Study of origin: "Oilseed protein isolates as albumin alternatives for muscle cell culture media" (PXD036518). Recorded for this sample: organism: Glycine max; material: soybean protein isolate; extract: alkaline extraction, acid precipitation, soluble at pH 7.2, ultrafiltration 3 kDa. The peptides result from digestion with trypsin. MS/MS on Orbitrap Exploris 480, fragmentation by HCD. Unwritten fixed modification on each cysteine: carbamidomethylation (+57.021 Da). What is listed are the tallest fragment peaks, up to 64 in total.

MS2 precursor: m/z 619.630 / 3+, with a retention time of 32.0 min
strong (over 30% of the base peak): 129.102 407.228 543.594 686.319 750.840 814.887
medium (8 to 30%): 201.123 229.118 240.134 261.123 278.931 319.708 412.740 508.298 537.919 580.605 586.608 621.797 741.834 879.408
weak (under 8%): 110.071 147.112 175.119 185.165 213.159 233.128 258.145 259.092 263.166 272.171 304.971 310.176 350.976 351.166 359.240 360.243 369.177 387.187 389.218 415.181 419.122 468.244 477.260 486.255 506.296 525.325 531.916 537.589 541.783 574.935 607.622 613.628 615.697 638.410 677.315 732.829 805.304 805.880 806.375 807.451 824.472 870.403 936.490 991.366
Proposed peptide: VEKEECEEGEIPRPR
Confidence: confident, 99%
PTMs: only the fixed ones
Chemical formula: C76H125N23O29S
Cleavages seen: 12 of 14
Order not shown by the fragments: G9-E10, P12-R13
Interpreted peaks:
175.119 → y1
272.171 → y2
525.325 → y4
263.166 → y4 2+
638.410 → y5
319.708 → y5 2+
824.472 → y7
412.740 → y7 2+
477.260 → y8 2+
541.783 → y9 2+
621.797 → y10 2+
686.319 → y11 2+
750.840 → y12 2+
814.887 → y13 2+
543.594 → y13 3+
879.408 → y14 2+
586.608 → y14 3+
229.118 → b2
486.255 → b4
508.298 → y4-NH3
807.451 → y7-NH3
936.490 → y8-NH3
677.315 → y11-H2O 2+
741.834 → y12-H2O 2+
805.880 → y13-H2O 2+
806.375 → y13-NH3 2+
870.403 → y14-H2O 2+
468.244 → b4-H2O
201.123 → a2
613.628 → precursor-H2O 3+
240.134 → int(EK-H2O)
258.145 → int(EK)
259.092 → int(EE)
369.177 → int(EKE-H2O)
387.187 → int(EKE)
419.122 → int(EEC)